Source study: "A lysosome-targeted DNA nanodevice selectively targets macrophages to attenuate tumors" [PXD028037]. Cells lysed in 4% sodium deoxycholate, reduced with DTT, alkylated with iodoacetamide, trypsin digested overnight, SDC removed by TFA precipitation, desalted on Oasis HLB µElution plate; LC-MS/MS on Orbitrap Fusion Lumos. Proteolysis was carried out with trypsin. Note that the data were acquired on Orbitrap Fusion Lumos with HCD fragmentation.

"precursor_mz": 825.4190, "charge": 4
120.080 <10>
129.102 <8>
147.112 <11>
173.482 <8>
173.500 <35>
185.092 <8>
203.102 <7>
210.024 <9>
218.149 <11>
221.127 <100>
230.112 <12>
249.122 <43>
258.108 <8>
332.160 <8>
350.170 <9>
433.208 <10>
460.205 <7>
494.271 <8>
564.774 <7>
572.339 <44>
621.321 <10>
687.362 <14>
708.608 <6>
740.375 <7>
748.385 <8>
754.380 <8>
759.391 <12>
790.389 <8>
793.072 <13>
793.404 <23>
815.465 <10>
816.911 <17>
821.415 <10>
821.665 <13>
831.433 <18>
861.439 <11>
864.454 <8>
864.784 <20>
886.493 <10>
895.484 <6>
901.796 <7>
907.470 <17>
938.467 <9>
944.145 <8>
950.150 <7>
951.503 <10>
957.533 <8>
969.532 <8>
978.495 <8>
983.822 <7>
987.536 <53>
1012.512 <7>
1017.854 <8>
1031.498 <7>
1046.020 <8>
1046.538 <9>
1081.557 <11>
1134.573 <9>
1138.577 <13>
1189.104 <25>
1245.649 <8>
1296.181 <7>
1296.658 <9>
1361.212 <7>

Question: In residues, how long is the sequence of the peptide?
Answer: Its length is 30 residues.

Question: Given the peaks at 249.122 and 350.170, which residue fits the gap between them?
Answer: The residue mass of threonine (T) is 101.048, which matches the gap of 101.048.

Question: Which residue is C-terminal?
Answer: Residue: lysine (K).

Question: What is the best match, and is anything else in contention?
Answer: TFTTQETITNAETAKEWFLEAAKDPSAVAK
ID confidence: 99%

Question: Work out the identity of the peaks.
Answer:
mz,ion
120.08,Imm-F
129.10,y1-H2O
147.11,y1
185.09,int. PS
203.10,int. TT
218.15,y2
221.13,a2
230.11,int. TQ
249.12,b2
258.11,int. QE
332.16,b3-H2O
350.17,b3
433.21,b4-H2O
460.21,int. TTQE
572.34,y6
687.36,y7
759.39,y21+++
793.07,y22+++
793.40,y22+++ isotope
815.47,y8
831.43,y15++
864.45,y24+++
864.78,y24+++ isotope
886.49,y9
895.48,y16++
907.47,y25+++
950.15,y26+++
957.53,y10
983.82,y27+++
1081.56,y20++
1138.58,y21++
1189.10,y22++
1245.65,y23++
1296.18,y24++

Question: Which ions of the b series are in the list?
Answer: b2 and b3.